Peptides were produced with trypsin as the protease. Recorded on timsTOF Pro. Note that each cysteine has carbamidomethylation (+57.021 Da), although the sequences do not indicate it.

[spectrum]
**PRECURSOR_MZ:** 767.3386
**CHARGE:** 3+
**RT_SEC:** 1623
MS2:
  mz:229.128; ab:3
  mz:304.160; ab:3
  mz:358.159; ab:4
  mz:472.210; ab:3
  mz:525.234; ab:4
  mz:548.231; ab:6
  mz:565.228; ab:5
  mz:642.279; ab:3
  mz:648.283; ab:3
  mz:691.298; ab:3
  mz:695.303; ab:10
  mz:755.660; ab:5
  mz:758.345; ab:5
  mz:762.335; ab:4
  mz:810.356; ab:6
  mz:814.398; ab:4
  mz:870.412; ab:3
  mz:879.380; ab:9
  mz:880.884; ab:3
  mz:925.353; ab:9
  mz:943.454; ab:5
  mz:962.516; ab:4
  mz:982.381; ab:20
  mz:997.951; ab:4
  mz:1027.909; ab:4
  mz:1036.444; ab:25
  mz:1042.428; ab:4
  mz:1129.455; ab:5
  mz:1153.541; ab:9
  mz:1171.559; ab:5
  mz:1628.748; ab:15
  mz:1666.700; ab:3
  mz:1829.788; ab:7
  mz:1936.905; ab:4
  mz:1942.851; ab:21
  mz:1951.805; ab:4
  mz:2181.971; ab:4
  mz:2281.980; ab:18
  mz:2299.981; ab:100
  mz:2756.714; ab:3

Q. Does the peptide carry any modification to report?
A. The answer is no.

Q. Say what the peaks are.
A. 304.160: y2; 548.231: y4; 695.303: y5; 925.353: y7; 982.381: y8; 1129.455: y9; 565.228: y9^2; 879.380: y14^2; 1942.851: y16; 648.283: y16^3; 1036.444: y17^2; 691.298: y17^3; 358.159: b3; 472.210: b4; 1171.559: b10; 1027.909: y17-NH3^2; 525.234: b5-H2O; 1153.541: b10-H2O; 2299.981: precursor

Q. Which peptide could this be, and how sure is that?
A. EVENAELKEEFGDDFEDER, probability 0.99